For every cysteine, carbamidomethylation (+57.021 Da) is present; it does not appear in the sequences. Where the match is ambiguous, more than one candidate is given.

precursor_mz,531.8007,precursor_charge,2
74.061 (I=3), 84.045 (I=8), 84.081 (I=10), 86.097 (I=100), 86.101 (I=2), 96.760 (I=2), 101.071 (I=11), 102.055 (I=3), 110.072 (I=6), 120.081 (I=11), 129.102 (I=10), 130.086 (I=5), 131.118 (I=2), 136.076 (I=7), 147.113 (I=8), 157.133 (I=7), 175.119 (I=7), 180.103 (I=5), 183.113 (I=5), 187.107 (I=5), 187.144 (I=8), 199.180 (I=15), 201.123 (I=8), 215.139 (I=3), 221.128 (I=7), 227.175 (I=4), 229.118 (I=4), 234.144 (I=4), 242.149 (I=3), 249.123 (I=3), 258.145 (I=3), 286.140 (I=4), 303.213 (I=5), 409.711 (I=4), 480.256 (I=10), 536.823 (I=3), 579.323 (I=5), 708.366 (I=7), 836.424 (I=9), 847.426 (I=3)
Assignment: LLQEVGTFR (99%)
Formula: C48H79N13O14 | Error: -0.1 ppm | Matched intensity: 70% | Bonds covered: 5 of 8 | Protein: AH domain-containing protein (TRIADDRAFT_2519, B3RR81) | Protein positions: 128-136
Fragment ions: 175.119 y1 | 480.256 y4 | 579.323 y5 | 708.366 y6 | 836.424 y7 | 227.175 b2 | 409.711 y7-H2O^2 | 199.180 a2 | 201.123 int(EV-CO) | 221.128 int(TF-CO) | 229.118 int(EV) | 242.149 int(LQ) | 249.123 int(TF) | 258.145 int(VGT) | 286.140 int(EVG) | 74.061 Imm-T | 84.045 Imm-E-H2O | 86.097 Imm-L/I | 101.071 Imm-Q | 102.055 Imm-E | 120.081 Imm-F

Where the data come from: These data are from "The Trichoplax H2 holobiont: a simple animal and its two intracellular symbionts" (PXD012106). The biological material was derived from Trichoplax sp. H2. Sample conditions: material: whole animals. Enzymatic digestion was performed using trypsin. Instrument: Q Exactive; fragmentation: HCD.